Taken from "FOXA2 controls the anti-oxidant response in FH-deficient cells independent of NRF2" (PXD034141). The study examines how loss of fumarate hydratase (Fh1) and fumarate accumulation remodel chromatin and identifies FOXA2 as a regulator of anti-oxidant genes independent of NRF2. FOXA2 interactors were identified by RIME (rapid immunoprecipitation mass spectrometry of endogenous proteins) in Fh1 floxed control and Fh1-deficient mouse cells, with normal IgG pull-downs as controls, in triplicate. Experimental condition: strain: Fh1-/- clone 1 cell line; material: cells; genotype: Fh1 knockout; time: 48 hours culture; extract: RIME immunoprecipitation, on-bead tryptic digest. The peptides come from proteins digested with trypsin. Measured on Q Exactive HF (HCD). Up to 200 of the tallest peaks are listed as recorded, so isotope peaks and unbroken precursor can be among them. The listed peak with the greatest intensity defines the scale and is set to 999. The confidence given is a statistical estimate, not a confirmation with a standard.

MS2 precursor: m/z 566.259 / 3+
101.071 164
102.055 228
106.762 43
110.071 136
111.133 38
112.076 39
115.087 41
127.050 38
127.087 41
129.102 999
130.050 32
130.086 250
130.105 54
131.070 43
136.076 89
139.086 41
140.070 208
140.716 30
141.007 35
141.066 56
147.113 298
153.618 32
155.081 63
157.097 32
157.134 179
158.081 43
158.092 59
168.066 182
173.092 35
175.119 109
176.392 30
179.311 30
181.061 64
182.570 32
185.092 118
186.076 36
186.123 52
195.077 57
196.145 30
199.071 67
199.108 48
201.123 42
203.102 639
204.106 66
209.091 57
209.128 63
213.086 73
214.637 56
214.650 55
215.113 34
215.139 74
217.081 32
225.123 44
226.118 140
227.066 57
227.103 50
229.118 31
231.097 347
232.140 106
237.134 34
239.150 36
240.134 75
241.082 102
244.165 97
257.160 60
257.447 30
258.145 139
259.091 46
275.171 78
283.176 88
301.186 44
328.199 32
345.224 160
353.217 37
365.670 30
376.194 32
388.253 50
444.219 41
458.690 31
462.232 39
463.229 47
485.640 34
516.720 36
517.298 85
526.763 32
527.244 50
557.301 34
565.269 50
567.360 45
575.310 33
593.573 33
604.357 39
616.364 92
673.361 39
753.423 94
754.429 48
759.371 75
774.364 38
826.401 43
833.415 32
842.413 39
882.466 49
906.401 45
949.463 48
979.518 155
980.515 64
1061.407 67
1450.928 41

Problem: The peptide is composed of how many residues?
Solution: Residue count: 14.

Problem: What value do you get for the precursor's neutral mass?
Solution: 1695.755 Da, i.e. (m/z − 1.00728) × 3.

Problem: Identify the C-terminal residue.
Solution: Lysine (K)

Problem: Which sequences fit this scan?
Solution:
* TEEEDNPEHVEIQK (99%)

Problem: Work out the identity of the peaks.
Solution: y1 147.113, y2 275.171, y3 388.253, y4 517.298, y5 616.364, y6 753.423, y7 882.466, y8 979.518, b2 231.097, y1-H2O 129.102, y1-NH3 130.086, y2-H2O 257.160, y2-NH3 258.145, b2-H2O 213.086, a2 203.102, int. PEHV 463.229, Imm-Q 101.071, Imm-E 102.055, Imm-H 110.071, y1-H2O+i 130.105, a2+i 204.106, y6+i 754.429, y8+i 980.515

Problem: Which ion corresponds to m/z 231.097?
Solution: That's b2 at m/z 231.097, in other words the first 2 residues (TE), charge 1+.

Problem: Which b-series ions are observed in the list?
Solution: b2.

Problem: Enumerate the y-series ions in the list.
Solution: y1, y2, y3, y4, y5, y6, y7 and y8.

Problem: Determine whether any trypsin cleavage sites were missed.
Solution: Zero.